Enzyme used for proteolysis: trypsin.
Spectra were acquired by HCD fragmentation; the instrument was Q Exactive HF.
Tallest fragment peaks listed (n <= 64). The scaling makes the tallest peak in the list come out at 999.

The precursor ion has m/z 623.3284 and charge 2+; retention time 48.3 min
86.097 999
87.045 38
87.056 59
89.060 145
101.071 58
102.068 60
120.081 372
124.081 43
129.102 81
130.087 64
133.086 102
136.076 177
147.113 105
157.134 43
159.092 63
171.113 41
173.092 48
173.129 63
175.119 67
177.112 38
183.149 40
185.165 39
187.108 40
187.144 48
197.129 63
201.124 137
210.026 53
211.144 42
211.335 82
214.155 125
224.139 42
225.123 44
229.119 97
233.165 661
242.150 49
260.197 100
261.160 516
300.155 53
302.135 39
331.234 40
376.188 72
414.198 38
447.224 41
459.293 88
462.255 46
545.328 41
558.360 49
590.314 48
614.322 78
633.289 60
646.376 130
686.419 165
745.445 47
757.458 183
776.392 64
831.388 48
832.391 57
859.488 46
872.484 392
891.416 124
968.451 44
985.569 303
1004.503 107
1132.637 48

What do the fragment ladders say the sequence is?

Precursor at m/z 623.3284 and 2+, hence neutral mass 1244.642 Da.

y ions in order from the C-terminus, measured from water plus a proton (19.018):
y1 147.113: +128.095 = K
y2 260.197: +113.084 = L/I
y4 462.255: +202.058 = tentatively A + M, or D + S, order unknown
y5 590.314: +128.059 = Q
y6 776.392: +186.078 = W
y7 891.416: +115.024 = D
y8 1004.503: +113.087 = L/I
From: last y ion; to: whole peptide (MH+); difference: 241.15 = tentatively L/I + Q, order unknown

These steps get as far as <241.15>LDWQ<202.058>LK, leaving the gaps open. I and L are not distinguished.

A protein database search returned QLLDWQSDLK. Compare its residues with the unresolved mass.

The gap of 241.15 is QL, calculated 241.143.
The gap of 202.058 is SD, calculated 202.059.
Whole peptide: calculated 1244.640 Da, measured 1244.642.

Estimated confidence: very strong
Annotation:
86.097	immonium L/I
214.155	a2
891.416	y7
1004.503	y8
147.113	y1
260.197	y2
129.102	y1-H2O
614.322	p-H2O++
776.392	y6
130.087	y1-NH3
159.092	immonium W
101.071	a1
242.150	b2
590.314	y5
462.255	y4
225.123	b2-NH3
968.451	b8-H2O
224.139	b2-H2O